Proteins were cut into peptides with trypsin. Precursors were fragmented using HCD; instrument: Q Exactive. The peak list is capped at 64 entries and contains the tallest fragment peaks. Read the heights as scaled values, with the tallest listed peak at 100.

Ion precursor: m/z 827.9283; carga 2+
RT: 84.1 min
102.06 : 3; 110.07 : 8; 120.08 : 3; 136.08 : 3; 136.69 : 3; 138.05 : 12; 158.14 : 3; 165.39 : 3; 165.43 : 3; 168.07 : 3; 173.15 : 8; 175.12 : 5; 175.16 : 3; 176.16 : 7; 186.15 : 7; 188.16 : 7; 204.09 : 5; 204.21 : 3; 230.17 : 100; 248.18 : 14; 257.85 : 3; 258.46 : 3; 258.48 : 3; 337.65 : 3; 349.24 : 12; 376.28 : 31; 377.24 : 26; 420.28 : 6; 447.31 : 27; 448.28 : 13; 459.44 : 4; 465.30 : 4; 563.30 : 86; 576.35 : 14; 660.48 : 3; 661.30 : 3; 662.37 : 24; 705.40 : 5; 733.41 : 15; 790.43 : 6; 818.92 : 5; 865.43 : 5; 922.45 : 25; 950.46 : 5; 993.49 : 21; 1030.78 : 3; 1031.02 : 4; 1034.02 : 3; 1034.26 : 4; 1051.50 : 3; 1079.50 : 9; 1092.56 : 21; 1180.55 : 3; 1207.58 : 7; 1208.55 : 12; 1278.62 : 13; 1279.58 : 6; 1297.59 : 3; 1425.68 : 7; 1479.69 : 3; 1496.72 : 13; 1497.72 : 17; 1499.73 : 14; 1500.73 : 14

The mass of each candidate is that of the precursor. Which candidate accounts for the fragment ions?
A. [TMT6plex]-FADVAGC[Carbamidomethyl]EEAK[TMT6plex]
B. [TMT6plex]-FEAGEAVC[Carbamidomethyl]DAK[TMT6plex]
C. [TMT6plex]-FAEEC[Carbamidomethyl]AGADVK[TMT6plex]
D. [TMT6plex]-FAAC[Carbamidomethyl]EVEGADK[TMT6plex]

It is A, [TMT6plex]-FADVAGC[Carbamidomethyl]EEAK[TMT6plex]. For the b and y ions, the match counts are 20 for A, 6 for B, 6 for C and 6 for D.

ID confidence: 0.99
Assigned peaks:
102.06: E immonium
120.08: F immonium
230.17: intact tag
349.24: a1
376.28: y1
377.24: b1
420.28: a2
447.31: y2
448.28: b2
563.30: b3
576.35: y3
662.37: b4
705.40: y4
733.41: b5
790.43: b6
818.92: prec-H2O++
865.43: y5
922.45: y6
950.46: b7
993.49: y7
1051.50: a8
1079.50: b8
1092.56: y8
1180.55: a9
1207.58: y9
1208.55: b9
1278.62: y10
1279.58: b10